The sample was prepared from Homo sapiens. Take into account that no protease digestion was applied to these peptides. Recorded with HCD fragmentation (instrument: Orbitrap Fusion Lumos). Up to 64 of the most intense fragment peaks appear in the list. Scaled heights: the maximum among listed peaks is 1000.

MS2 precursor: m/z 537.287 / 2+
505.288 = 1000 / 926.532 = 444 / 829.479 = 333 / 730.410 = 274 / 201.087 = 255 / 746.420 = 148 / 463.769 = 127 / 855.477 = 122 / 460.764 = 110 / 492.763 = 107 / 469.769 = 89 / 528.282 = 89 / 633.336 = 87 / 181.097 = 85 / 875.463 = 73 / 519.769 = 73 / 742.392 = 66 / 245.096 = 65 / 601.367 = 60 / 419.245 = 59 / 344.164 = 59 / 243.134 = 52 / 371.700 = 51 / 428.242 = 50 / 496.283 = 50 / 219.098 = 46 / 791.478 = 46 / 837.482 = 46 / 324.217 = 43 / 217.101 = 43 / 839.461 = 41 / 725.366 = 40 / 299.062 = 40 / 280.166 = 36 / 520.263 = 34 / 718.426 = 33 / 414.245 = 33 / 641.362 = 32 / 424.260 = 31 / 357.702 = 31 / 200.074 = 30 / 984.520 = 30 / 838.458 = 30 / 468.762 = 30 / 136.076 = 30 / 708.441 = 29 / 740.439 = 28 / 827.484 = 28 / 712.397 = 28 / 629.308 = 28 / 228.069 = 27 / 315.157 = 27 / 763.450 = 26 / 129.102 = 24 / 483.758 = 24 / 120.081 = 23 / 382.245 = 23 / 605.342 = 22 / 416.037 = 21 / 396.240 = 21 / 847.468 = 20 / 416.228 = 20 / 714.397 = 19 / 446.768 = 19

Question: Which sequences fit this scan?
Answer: M[Oxidation]PVERILEA, confident

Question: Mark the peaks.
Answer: 181.097 -> b2-CH4SO, 201.087 -> y2-H2O, 217.101 -> a2, 219.098 -> y2, 243.134 -> internal-LE, 245.096 -> b2, 280.166 -> b3-CH4SO, 315.157 -> b5++, 344.164 -> b3, 371.700 -> b6++, 428.242 -> b7++, 463.769 -> y8++, 483.758 -> b8-H2O++, 492.763 -> b8++, 505.288 -> prec-CH4SO++, 528.282 -> prec-H2O++, 601.367 -> y5, 629.308 -> b5, 708.441 -> internal-PVERIL, 712.397 -> y6-H2O, 714.397 -> a6, 725.366 -> b6-NH3, 730.410 -> y6, 742.392 -> b6, 791.478 -> b7-CH4SO, 827.484 -> a7, 829.479 -> y7, 838.458 -> b7-NH3, 855.477 -> b7, 926.532 -> y8, 984.520 -> b8

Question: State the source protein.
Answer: Retinoic acid receptor RXR-gamma (RXRG, P48443), residues 234 to 242 (other genes whose proteins hold it: 1).

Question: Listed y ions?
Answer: y2, y5, y6, y7 and y8.

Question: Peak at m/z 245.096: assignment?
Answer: m/z 245.096: b2, the first 2 residues (MP), charge 1+.